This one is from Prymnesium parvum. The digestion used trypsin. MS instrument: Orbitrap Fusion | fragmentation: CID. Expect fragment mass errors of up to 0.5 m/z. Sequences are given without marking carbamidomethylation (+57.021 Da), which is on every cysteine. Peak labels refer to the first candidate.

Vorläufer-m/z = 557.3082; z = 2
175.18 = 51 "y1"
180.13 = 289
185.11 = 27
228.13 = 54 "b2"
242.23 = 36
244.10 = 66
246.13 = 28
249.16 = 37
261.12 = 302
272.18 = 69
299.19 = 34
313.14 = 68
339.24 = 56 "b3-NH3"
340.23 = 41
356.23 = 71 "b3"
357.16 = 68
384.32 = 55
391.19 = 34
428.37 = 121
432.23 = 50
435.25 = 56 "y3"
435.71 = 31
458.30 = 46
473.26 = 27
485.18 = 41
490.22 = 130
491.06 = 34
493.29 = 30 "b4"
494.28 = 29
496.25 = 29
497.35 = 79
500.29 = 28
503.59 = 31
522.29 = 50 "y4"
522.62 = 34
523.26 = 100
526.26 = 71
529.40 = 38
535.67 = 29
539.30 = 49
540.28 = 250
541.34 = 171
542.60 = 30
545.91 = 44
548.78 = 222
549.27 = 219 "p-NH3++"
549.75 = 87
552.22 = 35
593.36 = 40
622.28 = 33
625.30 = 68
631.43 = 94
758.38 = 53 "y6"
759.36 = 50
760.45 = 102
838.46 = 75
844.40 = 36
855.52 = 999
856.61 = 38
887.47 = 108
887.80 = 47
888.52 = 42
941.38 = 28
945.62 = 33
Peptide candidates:
#1 VQQHVSFLR: 0.90
Modifications: none
Chemical formula: C50H80N16O13
Theoretical neutral mass: 1112.6091 Da
Mass error: -6.5 ppm
Cleavages seen: 6 of 8
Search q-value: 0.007
Protein: Non-specific serine/threonine protein kinase (AB1Y20_014301, A0AB34IFE2)
Position in protein: 1322-1330
Species: Prymnesium parvum
Precursor neutral mass: 1112.602 Da
Residues whose order the peaks leave open: V1-Q2, F7-L8